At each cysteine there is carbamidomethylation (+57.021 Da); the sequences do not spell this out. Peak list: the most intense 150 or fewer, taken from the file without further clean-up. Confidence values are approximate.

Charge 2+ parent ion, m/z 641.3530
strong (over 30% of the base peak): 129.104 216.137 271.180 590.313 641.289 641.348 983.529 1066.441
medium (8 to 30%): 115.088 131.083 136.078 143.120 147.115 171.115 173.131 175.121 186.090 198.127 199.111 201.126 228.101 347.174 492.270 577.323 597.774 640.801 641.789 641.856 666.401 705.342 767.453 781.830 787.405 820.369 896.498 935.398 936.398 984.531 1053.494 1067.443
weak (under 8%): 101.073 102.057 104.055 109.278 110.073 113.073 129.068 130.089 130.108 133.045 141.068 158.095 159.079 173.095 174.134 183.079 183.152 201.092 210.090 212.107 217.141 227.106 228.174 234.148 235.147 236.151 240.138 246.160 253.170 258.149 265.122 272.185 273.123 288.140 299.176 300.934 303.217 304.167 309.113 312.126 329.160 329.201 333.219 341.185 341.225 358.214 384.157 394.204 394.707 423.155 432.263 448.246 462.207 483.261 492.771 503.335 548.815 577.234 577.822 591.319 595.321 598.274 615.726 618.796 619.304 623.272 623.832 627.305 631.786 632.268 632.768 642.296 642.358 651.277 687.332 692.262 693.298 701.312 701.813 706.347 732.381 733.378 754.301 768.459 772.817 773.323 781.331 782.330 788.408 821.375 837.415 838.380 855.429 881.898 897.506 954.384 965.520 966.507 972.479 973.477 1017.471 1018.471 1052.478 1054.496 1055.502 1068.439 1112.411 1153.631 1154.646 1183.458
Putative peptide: GAGISETYTVRK [confident, 99%]
Error: +14.8 ppm
Bond coverage: 9 of 11
Observed mass: 1280.691 Da
Fragment assignments:
129.104  y1-H2O
983.529  y8
271.180  a4
641.348  precursor 2+
984.531  y8 isotope
767.453  y6
186.090  b3
896.498  y7
577.323  y10 2+
147.115  y1
492.270  y8 2+
666.401  y5
136.078  imm Y
299.176  b4
577.822  y10 2+ isotope
503.335  y4
768.459  y6 isotope
548.815  y9 2+
965.520  y8-H2O
130.089  y1-NH3
1153.631  y10
492.771  y8 2+ isotope
130.108  y1-H2O isotope
101.073  a2
129.068  b2
303.217  y2
272.185  a4 isotope
897.506  y7 isotope
966.507  y8-NH3
102.057  imm E
258.149  int(GIS)
483.261  y8-H2O 2+
240.138  int(GIS-H2O)
158.095  a3
Looks chimeric with: GTSLCCEQNHHFDVSK [z=3] - b2 159.079, y2 234.148, y3 333.219, y4 448.246, y5 595.321, y6 732.381

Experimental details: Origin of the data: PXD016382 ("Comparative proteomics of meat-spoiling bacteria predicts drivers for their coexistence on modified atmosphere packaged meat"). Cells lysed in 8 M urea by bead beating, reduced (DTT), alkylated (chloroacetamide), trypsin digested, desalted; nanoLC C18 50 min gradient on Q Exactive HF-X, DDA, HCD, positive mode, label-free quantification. Sample details: material: bacterial cells; medium: meat simulation medium; time: exponential growth phase. Protein cleavage by trypsin. Instrument: Q Exactive HF-X; fragmentation: HCD.